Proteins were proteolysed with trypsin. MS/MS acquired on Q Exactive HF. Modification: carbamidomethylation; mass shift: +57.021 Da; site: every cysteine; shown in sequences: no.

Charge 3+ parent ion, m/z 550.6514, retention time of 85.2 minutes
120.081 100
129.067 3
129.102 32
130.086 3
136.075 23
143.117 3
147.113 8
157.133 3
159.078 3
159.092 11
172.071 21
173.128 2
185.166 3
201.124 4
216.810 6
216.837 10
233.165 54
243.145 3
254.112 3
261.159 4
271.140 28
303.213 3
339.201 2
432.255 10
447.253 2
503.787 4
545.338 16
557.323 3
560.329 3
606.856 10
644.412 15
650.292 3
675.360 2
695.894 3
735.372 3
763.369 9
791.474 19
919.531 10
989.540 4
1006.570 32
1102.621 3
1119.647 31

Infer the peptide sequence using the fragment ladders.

For precursor m/z 550.6514 and charge 3+: neutral mass 1648.932 Da.

y fragments, read from the C-terminus, starting with one water and one proton (19.018):
y1 147.113: +128.095 = K
y2 303.213: +156.100 = R
y3 432.255: +129.042 = E
y4 545.338: +113.083 = L/I
y5 644.412: +99.074 = V
y6 791.474: +147.062 = F
y7 919.531: +128.057 = Q
y8 1006.570: +87.039 = S
y9 1119.647: +113.077 = L/I
What remains between the final y ion and the whole peptide (MH+)? 530.29 = residues not identified by this step

The steps fix (530.29 Da)LSQFVLERK, where a mass stands for residues that they leave open. Mass does not tell L from I, so L stands for either.

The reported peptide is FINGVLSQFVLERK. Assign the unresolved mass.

FINGV weighs 530.285, for the gap of 530.29.
The whole peptide comes to 1648.930 Da, against 1648.932 measured.

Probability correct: 99%
Identified fragments:
147.113: y1
303.213: y2
432.255: y3
545.338: y4
644.412: y5
791.474: y6
919.531: y7
1006.570: y8
503.787: y8++
1119.647: y9
560.329: y9++
261.159: b2
129.102: y1-H2O
130.086: y1-NH3
989.540: y8-NH3
1102.621: y9-NH3
243.145: b2-H2O
233.165: a2
172.071: internal-NG
173.128: internal-LS-CO
201.124: internal-LS
271.140: internal-NGV
120.081: immonium F